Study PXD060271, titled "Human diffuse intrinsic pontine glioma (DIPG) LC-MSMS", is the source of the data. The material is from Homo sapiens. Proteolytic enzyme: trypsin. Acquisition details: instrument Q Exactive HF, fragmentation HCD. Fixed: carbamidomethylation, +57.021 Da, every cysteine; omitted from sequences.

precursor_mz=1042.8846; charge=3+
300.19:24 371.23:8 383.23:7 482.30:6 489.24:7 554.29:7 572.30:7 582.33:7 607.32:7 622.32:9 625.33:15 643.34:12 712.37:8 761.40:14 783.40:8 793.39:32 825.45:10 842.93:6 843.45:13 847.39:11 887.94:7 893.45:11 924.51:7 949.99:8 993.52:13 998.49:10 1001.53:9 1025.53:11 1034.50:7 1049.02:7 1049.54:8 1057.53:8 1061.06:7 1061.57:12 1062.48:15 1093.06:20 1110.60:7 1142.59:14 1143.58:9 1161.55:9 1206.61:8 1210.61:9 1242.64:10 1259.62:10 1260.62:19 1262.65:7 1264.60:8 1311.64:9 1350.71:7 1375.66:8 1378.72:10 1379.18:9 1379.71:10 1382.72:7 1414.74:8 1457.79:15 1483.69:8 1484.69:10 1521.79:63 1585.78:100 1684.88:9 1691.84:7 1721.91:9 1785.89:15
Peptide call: SLVAGGSASLVAQSITVPIDVVSQHLM[+15.9949]M[+15.9949]QR
How sure: 99%
Modifications: oxidation on M27 and oxidation on M28
Elemental formula: C133H228N38O44S2
Calculated monoisotopic mass: 3125.6213 Da
Matched intensity: 69%
Protein: Solute carrier family 25 member 44 (SLC25A44, Q96H78)
Species: Homo sapiens
Residues whose order the peaks leave open: S1-V3, G5-S7, S9-L10, P18-I19, S23-Q24, H25-R30
Fragment assignments: {"b3": 300.19, "b4": 371.23, "b7-H2O": 554.29, "b7": 572.30, "b8-H2O": 625.33, "b8": 643.34, "b9-H2O": 712.37, "y13-CH4SO++": 761.40, "y6-CH4SO": 783.40, "y13++": 793.39, "b10-H2O": 825.45, "y14++": 842.93, "b10": 843.45, "y6": 847.39, "y15++": 893.45, "b11-H2O": 924.51, "y16++": 949.99, "y17++": 993.52, "y8-CH4SO": 998.49, "y18-NH3++": 1049.02, "y18++": 1057.53, "y19-CH4SO++": 1061.06, "y19-CH4SO++ isotope": 1061.57, "y8": 1062.48, "y19++": 1093.06, "y20++": 1142.59, "y9": 1161.55, "y22++": 1242.64, "y10": 1260.62, "y11": 1375.66, "y26++": 1378.72, "y13-CH4SO": 1521.79, "y13": 1585.78, "y15-CH4SO": 1721.91, "y15": 1785.89}